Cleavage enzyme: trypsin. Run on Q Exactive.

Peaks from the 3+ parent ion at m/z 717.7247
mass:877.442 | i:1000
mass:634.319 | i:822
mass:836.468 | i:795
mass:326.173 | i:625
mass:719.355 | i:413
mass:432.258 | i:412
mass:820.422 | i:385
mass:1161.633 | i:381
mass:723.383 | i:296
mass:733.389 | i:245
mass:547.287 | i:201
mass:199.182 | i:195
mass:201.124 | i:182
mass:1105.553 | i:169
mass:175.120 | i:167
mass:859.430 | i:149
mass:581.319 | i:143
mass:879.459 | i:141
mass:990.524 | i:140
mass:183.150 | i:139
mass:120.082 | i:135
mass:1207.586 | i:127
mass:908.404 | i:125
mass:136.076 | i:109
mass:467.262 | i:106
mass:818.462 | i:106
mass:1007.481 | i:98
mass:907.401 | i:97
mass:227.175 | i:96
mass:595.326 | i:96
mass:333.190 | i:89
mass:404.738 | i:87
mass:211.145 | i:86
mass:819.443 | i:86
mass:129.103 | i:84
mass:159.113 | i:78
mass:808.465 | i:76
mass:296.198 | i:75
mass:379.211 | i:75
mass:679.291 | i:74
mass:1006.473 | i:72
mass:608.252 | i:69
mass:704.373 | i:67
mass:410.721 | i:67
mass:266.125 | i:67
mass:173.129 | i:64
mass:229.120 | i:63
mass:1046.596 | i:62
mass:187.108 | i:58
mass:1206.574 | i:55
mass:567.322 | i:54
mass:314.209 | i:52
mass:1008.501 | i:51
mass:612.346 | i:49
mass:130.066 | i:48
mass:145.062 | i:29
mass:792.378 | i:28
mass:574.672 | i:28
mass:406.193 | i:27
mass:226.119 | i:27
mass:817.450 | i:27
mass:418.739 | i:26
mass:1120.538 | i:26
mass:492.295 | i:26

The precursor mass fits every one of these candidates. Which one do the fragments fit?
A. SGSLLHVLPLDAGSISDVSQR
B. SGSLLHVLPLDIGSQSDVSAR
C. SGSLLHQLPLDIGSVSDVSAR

Candidate C: SGSLLHQLPLDIGSVSDVSAR.

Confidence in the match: very strong
Fragment annotation:
y9	877.442
y6	634.319
b8	836.468
int(PLD)	326.173
y4	432.258
y8	820.422
b11	1161.633
b7	723.383
y7	733.389
y5	547.287
int(LL-CO)	199.182
int(SL)	201.124
y11	1105.553
y1	175.120
y9-H2O	859.430
b11 2+	581.319
y10	990.524
int(LP-CO)	183.150
b9 2+	467.262
b8-H2O	818.462
int(LL)	227.175
b6	595.326
y3	333.190
int(LP)	211.145
b8-NH3	819.443
int(SV-CO)	159.113
int(SLL-H2O)	296.198
int(LHQ)	379.211
int(HQ)	266.125
int(SL-CO)	173.129
int(LD)	229.120
b10	1046.596
int(SV)	187.108
int(SLL)	314.209
b2	145.062
b8 2+	418.739
int(LLHQ)	492.295